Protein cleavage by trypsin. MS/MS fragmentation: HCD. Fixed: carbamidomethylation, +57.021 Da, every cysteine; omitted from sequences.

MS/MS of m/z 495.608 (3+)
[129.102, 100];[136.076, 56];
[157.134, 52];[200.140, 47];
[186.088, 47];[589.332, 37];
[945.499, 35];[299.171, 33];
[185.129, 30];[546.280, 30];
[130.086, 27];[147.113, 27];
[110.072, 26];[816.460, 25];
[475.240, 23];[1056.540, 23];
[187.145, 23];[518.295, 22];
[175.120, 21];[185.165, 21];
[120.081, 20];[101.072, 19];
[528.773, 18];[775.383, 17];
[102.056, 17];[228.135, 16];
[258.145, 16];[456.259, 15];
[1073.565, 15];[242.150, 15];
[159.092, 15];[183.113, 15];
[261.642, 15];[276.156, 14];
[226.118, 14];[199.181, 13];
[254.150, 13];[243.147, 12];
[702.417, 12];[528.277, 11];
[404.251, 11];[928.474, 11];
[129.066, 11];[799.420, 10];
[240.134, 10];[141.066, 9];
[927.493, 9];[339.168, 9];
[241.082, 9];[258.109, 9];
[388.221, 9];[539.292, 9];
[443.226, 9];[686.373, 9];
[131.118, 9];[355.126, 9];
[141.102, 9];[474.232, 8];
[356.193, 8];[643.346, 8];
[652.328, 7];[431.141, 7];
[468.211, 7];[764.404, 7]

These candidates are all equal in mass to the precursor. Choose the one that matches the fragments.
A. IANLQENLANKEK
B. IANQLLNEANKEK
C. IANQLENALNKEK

The answer is A, IANLQENLANKEK.

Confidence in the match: 99%
Matched peaks:
  147.113 y1 +K
  276.156 y2 +E
  404.251 y3 +K
  518.295 y4 +N
  589.332 y5 +A
  702.417 y6 +L
  816.460 y7 +N
  945.499 y8 +E
  1073.565 y9 +Q
  686.373 y12^2+ +ANL
  185.129 b2 +IA
  299.171 b3 +N
  129.102 y1-18
  130.086 y1-17
  258.145 y2-18
  927.493 y8-18
  928.474 y8-17
  1056.540 y9-17
  528.277 y9-18^2+
  528.773 y9-17^2+
  652.328 b6-17
  157.134 a2
  356.193 internal NLQ
  443.226 internal ANKE
  101.072 imm(Q)
  102.056 imm(E)